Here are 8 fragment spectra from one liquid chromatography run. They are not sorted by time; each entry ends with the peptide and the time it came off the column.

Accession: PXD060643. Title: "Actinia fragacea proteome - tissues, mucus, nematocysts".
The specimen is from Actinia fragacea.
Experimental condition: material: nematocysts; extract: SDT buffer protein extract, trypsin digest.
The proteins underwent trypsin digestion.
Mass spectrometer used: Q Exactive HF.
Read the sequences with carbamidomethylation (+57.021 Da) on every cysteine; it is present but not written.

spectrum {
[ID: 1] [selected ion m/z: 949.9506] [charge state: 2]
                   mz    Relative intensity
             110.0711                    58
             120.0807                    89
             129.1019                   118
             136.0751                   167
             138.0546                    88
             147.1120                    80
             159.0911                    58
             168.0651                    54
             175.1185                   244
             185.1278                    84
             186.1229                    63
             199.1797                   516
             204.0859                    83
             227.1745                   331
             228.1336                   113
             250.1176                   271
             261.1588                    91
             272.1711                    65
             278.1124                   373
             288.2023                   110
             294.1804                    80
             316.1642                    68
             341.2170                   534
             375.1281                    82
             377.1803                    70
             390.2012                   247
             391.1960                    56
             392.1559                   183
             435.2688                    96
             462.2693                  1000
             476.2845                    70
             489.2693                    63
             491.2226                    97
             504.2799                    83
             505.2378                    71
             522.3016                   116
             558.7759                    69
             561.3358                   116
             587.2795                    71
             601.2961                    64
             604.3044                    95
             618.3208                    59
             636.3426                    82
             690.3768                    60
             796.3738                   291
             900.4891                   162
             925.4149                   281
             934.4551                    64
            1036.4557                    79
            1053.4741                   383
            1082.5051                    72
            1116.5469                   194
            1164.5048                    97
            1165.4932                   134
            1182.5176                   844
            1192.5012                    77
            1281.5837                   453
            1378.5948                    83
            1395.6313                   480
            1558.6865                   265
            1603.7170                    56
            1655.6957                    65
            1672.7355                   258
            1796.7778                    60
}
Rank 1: IINYNVEQECNSFLR
Confidence: probable
What each peak is: 1182.5176: y9 | 341.2170: b3 | 199.1797: a2 | 1395.6313: y11 | 1281.5837: y10 | 1053.4741: y8 | 278.1124: internal NY | 227.1745: b2 | 796.3738: y6 | 925.4149: y7 | 250.1176: internal NY-CO | 1558.6865: y12 | 1672.7355: y13 | 175.1185: y1 | 392.1559: internal NYN | 136.0751: immonium Y | 1165.4932: y9-NH3 | 522.3016: y4 | 228.1336: internal IN | 288.2023: y2 | 491.2226: internal NYNV | 1164.5048: y9-H2O | 435.2688: y3 | 261.1588: internal FL | 120.0807: immonium F | 1378.5948: y11-NH3 | 504.2799: b4 | 636.3426: y5 | 1036.4557: y8-NH3 | 505.2378: internal INYN | 476.2845: a4 | 377.1803: internal YNV | 1655.6957: y13-NH3 | 601.2961: b5-NH3 | 618.3208: b5 | 391.1960: internal INY
Recorded at 56.2 min

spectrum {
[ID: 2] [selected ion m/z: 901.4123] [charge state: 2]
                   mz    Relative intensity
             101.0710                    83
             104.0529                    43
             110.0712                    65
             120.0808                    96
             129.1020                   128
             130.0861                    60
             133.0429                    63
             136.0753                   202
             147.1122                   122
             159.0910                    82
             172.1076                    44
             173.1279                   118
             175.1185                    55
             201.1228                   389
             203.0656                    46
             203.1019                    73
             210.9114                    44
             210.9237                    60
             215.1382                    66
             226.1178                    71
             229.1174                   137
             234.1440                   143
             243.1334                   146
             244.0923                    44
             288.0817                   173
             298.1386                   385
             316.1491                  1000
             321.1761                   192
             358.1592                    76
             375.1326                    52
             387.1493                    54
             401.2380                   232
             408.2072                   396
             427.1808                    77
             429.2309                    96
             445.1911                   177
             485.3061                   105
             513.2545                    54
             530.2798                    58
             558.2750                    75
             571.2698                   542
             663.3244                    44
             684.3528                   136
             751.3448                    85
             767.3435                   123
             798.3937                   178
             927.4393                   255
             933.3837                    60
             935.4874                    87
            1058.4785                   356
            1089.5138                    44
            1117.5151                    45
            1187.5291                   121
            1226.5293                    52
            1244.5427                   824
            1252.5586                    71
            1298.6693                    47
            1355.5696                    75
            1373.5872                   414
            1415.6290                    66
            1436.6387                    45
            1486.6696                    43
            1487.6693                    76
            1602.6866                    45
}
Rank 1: LSDLEGEMENIYSSSK
Confidence: secure
What each peak is: 316.1491: b3 | 1244.5427: y11 | 571.2698: y5 | 1373.5872: y12 | 408.2072: y4 | 201.1228: b2 | 298.1386: b3-H2O | 1058.4785: y9 | 927.4393: y8 | 401.2380: a4 | 136.0753: immonium Y | 321.1761: y3 | 798.3937: y7 | 445.1911: internal SDLE | 243.1334: internal LE | 234.1440: y2 | 229.1174: internal DL | 684.3528: y6 | 129.1020: y1-H2O | 147.1122: y1 | 1187.5291: y10 | 173.1279: a2 | 429.2309: b4 | 358.1592: internal DLE | 1487.6693: y13+i | 558.2750: b5 | 1355.5696: y12-H2O | 215.1382: internal LE-CO | 130.0861: y1-NH3 | 530.2798: a5 | 1226.5293: y11-H2O | 375.1326: internal MEN | 203.0656: internal SD | 244.0923: internal EN | 1486.6696: y13 | 104.0529: immonium M
Recorded at 62.0 min

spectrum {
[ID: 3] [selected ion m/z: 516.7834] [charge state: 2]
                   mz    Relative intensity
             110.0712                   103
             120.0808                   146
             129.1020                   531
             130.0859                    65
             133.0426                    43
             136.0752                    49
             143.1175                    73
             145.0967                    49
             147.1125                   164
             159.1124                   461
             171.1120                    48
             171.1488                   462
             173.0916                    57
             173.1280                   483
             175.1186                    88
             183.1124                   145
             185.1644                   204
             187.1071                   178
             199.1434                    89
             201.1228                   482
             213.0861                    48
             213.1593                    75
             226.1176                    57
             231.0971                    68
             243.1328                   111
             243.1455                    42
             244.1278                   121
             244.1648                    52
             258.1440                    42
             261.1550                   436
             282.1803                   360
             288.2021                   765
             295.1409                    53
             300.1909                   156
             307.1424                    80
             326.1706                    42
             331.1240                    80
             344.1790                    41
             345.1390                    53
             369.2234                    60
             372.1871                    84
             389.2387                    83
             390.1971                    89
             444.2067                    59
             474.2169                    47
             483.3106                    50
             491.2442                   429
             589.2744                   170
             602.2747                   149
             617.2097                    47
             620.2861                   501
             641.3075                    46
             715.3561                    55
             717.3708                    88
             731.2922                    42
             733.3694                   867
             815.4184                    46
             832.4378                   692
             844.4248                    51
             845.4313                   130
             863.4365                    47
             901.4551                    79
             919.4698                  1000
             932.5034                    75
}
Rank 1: ISVLETENK
Confidence: secure
What each peak is: 919.4698: y8 | 733.3694: y6 | 832.4378: y7 | 129.1020: y1-H2O | 620.2861: y5 | 173.1280: a2 | 201.1228: b2 | 159.1124: internal SV-CO | 261.1550: y2 | 491.2442: y4 | 282.1803: b3-H2O | 185.1644: internal VL-CO | 187.1071: internal SV | 147.1125: y1 | 300.1909: b3 | 602.2747: y5-H2O | 183.1124: b2-H2O | 244.1278: y2-NH3 | 243.1328: internal LE | 390.1971: y3 | 372.1871: y3-H2O | 901.4551: y8-H2O | 213.1593: internal VL | 231.0971: internal ET | 130.0859: y1-NH3 | 715.3561: y6-H2O | 345.1390: internal TEN | 213.0861: internal ET-H2O | 474.2169: y4-NH3 | 815.4184: y7-NH3 | 243.1455: y2-H2O | 326.1706: internal LET-H2O | 344.1790: internal LET
Recorded at 26.5 min

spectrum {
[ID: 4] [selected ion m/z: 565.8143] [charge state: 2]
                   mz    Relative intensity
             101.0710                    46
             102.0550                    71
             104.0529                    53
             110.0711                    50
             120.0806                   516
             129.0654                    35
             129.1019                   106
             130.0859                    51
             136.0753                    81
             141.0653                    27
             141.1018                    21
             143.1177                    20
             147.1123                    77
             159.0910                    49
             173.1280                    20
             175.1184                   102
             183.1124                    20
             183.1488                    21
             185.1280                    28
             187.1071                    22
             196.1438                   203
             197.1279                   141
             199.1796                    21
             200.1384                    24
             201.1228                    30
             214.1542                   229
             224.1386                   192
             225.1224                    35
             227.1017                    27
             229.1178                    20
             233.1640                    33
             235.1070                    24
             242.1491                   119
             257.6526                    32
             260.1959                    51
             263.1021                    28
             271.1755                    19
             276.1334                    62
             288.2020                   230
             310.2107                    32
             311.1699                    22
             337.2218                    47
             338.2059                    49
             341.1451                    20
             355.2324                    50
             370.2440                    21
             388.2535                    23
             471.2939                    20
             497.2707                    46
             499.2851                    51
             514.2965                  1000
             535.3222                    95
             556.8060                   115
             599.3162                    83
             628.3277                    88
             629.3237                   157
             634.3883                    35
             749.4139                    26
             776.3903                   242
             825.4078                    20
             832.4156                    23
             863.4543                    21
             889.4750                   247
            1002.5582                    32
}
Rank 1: QLIFDPEIR
Confidence: secure
What each peak is: 514.2965: y4 | 120.0806: immonium F | 889.4750: y7 | 776.3903: y6 | 288.2020: y2 | 214.1542: a2 | 224.1386: b2-H2O | 629.3237: y5 | 242.1491: b2 | 556.8060: p-H2O²⁺ | 175.1184: y1 | 599.3162: b5-H2O | 102.0550: immonium E | 355.2324: b3 | 338.2059: b3-NH3 | 337.2218: b3-H2O | 101.0710: a1 | 497.2707: y4-NH3 | 225.1224: b2-NH3 | 257.6526: y4²⁺ | 1002.5582: y8 | 263.1021: internal FD | 227.1017: internal PE | 235.1070: internal FD-CO | 825.4078: b7-H2O | 271.1755: y2-NH3
Recorded at 57.0 min

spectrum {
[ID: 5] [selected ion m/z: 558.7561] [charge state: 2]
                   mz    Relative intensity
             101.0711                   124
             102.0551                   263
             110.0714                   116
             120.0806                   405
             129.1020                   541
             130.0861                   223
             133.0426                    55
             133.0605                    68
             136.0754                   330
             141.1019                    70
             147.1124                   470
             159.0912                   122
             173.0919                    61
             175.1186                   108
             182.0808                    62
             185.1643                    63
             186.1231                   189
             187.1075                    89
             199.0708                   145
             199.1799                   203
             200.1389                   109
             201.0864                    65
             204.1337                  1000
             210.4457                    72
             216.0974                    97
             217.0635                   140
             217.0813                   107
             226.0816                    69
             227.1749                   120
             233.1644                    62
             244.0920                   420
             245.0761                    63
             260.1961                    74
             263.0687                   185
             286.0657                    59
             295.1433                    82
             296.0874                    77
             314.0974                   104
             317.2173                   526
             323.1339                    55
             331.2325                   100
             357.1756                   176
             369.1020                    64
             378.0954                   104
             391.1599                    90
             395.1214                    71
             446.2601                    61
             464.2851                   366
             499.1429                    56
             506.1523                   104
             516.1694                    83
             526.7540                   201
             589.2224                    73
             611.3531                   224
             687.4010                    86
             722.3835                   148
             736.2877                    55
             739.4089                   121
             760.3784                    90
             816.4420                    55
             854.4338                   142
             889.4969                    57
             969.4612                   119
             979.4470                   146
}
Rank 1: M[+15.9949]DDQFFLGK
Confidence: secure
What each peak is: 204.1337: y2 | 129.1020: y1-H2O | 317.2173: y3 | 147.1124: y1 | 244.0920: internal DQ | 120.0806: immonium F | 464.2851: y4 | 611.3531: y5 | 130.0861: y1-NH3 | 526.7540: p-CH4SO²⁺ | 186.1231: y2-H2O | 263.0687: b2 | 722.3835: y6-NH3 | 199.0708: b2-CH4SO | 854.4338: y7 | 101.0711: immonium Q | 739.4089: y6 | 969.4612: y8 | 378.0954: b3 | 314.0974: b3-CH4SO | 506.1523: b4 | 216.0974: internal DQ-CO | 391.1599: internal DQF | 187.1075: y2-NH3 | 295.1433: internal FF | 589.2224: b5-CH4SO | 736.2877: b6-CH4SO
Recorded at 47.0 min

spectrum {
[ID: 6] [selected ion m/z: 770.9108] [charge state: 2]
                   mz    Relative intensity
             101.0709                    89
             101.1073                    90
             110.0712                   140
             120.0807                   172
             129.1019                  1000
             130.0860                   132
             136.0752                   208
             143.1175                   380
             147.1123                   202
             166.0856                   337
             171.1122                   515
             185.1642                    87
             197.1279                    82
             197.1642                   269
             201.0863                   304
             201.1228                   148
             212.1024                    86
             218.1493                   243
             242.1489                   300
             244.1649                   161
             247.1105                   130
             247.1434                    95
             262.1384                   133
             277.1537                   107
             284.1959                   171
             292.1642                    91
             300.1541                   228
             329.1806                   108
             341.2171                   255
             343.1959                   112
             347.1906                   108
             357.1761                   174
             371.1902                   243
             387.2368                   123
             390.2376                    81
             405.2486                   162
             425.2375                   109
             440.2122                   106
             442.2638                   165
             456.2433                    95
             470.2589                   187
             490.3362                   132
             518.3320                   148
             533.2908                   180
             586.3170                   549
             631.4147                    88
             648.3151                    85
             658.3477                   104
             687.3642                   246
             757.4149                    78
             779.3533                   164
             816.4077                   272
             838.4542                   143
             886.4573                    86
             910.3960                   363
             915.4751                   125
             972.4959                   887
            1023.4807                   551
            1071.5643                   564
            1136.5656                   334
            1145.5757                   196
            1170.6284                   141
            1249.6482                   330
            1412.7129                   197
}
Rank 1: GIAEVVGVETPNIDK
Confidence: secure
What each peak is: 129.1019: y1-H2O | 972.4959: y9 | 1071.5643: y10 | 586.3170: y5 | 171.1122: b2 | 143.1175: a2 | 242.1489: b3 | 816.4077: y7 | 687.3642: y6 | 371.1902: b4 | 300.1541: internal AEV | 147.1123: y1 | 470.2589: b5 | 442.2638: a5 | 1170.6284: y11 | 262.1384: y2 | 130.0860: y1-NH3 | 915.4751: y8 | 343.1959: a4 | 440.2122: internal PNID | 101.1073: immonium K
Recorded at 54.2 min

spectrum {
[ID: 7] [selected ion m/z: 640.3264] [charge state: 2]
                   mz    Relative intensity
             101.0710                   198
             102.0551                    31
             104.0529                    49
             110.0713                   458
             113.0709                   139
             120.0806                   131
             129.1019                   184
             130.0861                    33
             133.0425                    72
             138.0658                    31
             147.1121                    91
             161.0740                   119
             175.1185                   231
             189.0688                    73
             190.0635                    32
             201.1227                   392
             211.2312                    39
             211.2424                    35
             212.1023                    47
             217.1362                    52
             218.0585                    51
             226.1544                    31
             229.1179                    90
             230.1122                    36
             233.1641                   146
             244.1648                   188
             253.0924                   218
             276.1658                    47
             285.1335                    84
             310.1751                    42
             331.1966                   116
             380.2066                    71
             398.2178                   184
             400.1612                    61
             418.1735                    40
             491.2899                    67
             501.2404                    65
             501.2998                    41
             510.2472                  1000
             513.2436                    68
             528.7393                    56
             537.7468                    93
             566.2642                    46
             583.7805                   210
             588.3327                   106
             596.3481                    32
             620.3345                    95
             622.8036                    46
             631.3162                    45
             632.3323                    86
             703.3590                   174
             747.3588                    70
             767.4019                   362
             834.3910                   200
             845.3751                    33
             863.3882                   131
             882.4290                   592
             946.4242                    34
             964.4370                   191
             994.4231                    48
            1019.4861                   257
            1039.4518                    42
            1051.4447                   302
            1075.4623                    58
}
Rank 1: LFHDFETSKR
Confidence: secure
What each peak is: 510.2472: y8²⁺ | 882.4290: y7 | 110.0713: immonium H | 767.4019: y6 | 1019.4861: y8 | 175.1185: y1 | 253.0924: internal HD | 583.7805: y9²⁺ | 398.2178: b3 | 233.1641: a2 | 120.0806: immonium F | 620.3345: y5 | 285.1335: internal FH | 380.2066: b3-H2O | 513.2436: b4 | 491.2899: y4 | 501.2404: y8-H2O²⁺ | 400.1612: internal FHD | 631.3162: p-H2O²⁺ | 102.0551: immonium E
Recorded at 20.7 min

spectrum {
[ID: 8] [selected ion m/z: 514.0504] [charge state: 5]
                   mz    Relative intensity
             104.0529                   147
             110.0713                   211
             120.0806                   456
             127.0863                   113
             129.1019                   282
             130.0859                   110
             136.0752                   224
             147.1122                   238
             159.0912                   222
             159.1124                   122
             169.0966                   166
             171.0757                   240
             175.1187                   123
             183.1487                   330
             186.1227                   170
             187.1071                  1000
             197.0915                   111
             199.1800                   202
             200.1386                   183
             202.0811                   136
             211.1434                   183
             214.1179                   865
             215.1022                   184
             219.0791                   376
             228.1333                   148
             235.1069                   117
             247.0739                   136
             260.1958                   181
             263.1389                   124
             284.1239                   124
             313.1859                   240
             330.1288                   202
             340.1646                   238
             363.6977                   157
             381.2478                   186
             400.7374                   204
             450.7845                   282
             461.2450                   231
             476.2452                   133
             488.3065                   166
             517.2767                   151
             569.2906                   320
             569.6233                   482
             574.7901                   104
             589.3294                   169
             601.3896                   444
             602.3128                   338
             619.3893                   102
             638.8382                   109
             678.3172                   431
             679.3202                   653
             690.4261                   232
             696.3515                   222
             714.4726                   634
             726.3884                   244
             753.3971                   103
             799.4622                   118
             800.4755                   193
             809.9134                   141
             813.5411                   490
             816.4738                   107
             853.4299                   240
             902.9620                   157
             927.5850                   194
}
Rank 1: DVDMDSVVSNLDKDGHLHIEATR
Confidence: secure
What each peak is: 187.1071: a2 | 569.6233: y15³⁺+i | 602.3128: y16³⁺ | 569.2906: y15³⁺ | 726.3884: y6 | 853.4299: y15²⁺ | 696.3515: y12²⁺ | 110.0713: immonium H | 330.1288: b3 | 215.1022: b2 | 589.3294: y5 | 363.6977: y6²⁺ | 902.9620: y16²⁺ | 517.2767: y9²⁺ | 104.0529: immonium M | 809.9134: y14²⁺ | 476.2452: y4 | 175.1187: y1 | 197.0915: b2-H2O | 638.8382: y11²⁺ | 574.7901: y10²⁺
Another precursor seems to contribute: VNVLIVELK (2+), giving 147.1122: y1 | 214.1179: b2 | 260.1958: y2 | 313.1859: b3 | 488.3065: y4 | 601.3896: y5 | 714.4726: y6 | 813.5411: y7 | 927.5850: y8
Recorded at 58.2 min